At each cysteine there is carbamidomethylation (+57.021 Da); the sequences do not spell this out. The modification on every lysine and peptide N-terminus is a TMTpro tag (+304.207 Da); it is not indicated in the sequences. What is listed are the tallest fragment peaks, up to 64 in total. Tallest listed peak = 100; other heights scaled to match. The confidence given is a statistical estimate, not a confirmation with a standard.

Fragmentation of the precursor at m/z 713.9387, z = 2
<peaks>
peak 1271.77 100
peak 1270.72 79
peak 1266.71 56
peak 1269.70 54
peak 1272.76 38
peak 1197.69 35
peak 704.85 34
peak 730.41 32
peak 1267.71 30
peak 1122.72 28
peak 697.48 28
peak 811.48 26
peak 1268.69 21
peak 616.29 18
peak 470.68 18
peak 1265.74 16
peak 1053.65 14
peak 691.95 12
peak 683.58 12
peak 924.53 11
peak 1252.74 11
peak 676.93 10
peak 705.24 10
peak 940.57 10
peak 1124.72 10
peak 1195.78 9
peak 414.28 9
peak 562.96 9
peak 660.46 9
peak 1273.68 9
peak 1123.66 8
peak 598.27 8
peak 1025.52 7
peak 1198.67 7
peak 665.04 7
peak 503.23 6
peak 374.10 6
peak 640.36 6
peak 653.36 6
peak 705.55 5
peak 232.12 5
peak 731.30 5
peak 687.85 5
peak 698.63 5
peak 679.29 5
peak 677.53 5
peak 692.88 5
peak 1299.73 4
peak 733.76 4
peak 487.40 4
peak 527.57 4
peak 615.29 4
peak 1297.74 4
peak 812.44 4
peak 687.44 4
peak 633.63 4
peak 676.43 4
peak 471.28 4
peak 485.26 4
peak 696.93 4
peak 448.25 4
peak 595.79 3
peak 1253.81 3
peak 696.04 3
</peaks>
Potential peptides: {"PTLNPLLAAGR": "99%"}
Mods: only the fixed ones; Theoretical neutral mass: 1425.8628 Da; Precursor error: +0.0 ppm; Explained intensity: 27%; Cleavages seen: 9 of 10; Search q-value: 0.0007; Species: Streptomyces formicae; Observed mass: 1425.863 Da
Fragment assignments: y2 (232.12); y5 (487.40); y7 (697.48); y8 (811.48); y9 (924.53); y10 (1025.52); b2 (503.23); b3 (616.29); b4 (730.41); b6 (940.57); b7 (1053.65); b8 (1124.72); b9 (1195.78); b10 (1252.74); b2-H2O (485.26); precursor-H2O++ (704.85); y7 isotope (698.63); b4 isotope (731.30); y8 isotope (812.44); b10 isotope (1253.81)

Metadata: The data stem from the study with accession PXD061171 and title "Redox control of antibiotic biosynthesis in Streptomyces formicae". Source organism: Streptomyces formicae. Experimental condition: material: whole-cell biomass; medium: SFM agar; time: 5 days growth. Enzyme: trypsin. Fragmentation: CID; instrument: Orbitrap Eclipse. Fragment m/z values are accurate only to about 0.5.